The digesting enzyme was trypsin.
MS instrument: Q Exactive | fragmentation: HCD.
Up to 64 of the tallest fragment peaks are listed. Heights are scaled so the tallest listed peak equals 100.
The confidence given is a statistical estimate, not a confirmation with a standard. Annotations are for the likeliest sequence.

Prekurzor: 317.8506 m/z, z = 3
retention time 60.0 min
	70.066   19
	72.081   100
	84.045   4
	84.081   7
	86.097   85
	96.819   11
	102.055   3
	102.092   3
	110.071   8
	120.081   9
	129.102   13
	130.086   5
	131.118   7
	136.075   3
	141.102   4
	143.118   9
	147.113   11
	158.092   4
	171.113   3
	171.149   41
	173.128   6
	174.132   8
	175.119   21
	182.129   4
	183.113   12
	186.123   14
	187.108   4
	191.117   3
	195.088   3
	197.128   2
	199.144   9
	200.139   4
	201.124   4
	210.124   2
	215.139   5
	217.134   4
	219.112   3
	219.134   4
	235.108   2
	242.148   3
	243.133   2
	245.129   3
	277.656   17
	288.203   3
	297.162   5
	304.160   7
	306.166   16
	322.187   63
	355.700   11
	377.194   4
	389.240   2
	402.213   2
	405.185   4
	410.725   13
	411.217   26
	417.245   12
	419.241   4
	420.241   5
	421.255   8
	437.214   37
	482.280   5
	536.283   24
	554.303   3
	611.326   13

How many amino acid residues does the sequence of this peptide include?
It contains 8 residues.

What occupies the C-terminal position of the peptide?
The residue is arginine (R).

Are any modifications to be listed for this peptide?
No modifications to list.

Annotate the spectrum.
  175.119 y(1) +R
  304.160 y(2) +E
  417.245 y(3) +I
  554.303 y(4) +H
  277.656 y(4)²⁺
  611.326 y(5) +G
  306.166 y(5)²⁺
  355.700 y(6)²⁺ +V
  242.148 b(2) +LQ
  158.092 y(1)-NH3
  297.162 y(5)-H2O²⁺
  410.725 y(7)-H2O²⁺
  411.217 y(7)-NH3²⁺
  195.088 int(GH)
  215.139 int(IE-CO)
  243.133 int(IE)
  437.214 int(GHIE)
  72.081 immonium V
  84.045 immonium E-H2O
  86.097 immonium L/I
  102.055 immonium E
  110.071 immonium H

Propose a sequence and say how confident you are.
- LQVGHIER [0.99]

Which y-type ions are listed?
y1, y2, y3, y4, y5 and y6.

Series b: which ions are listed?
b2.